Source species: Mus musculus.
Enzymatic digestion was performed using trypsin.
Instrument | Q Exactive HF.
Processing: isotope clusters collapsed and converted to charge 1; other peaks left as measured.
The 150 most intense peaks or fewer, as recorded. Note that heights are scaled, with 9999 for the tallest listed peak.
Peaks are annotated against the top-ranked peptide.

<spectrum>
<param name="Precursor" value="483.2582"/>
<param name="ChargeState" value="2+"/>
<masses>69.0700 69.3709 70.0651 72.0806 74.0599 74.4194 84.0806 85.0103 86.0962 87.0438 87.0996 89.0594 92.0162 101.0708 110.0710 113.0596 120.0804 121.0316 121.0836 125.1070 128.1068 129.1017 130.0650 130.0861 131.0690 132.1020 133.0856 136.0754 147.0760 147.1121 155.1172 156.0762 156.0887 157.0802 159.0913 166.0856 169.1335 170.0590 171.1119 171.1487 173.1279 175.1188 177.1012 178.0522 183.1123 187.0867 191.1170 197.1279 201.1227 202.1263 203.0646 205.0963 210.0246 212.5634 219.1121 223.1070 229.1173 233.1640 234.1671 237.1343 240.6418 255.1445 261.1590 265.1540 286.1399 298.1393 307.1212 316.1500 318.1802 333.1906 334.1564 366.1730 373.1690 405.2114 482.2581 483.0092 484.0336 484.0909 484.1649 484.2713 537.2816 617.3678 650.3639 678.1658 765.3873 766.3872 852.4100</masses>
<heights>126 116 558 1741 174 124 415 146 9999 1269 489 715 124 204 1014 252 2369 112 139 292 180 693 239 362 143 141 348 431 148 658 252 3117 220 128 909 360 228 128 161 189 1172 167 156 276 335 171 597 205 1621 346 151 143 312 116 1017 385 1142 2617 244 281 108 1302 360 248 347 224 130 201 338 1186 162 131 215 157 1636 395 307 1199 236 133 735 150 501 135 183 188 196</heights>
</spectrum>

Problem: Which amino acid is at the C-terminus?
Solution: Lysine, written K.

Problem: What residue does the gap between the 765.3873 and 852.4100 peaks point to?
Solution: A residue mass of 87.0320, that of serine (S), matches the observed gap of 87.0227.

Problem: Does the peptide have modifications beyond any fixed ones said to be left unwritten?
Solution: No, none.

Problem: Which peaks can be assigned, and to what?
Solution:
mz,ion
147.1121,y1
333.1906,y2
537.2816,y4
650.3639,y5
765.3873,y6
852.4100,y7
201.1227,b2
316.1500,b3
129.1017,y1-18
130.0861,y1-17
183.1123,b2-18
298.1393,b3-18
173.1279,a2
171.1119,int. LG
177.1012,int. GF-28
203.0646,int. SD
205.0963,int. GF
229.1173,int. DL
286.1399,int. DLG
318.1802,int. LGF
334.1564,int. FW
373.1690,int. SDLG
84.0806,Imm-K-17
86.0962,Imm-L/I
120.0804,Imm-F
159.0913,Imm-W
87.0996,Imm-L/I M+1
121.0836,Imm-F M+1
202.1263,b2 M+1

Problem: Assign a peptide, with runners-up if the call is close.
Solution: LSDLGFWK - 99%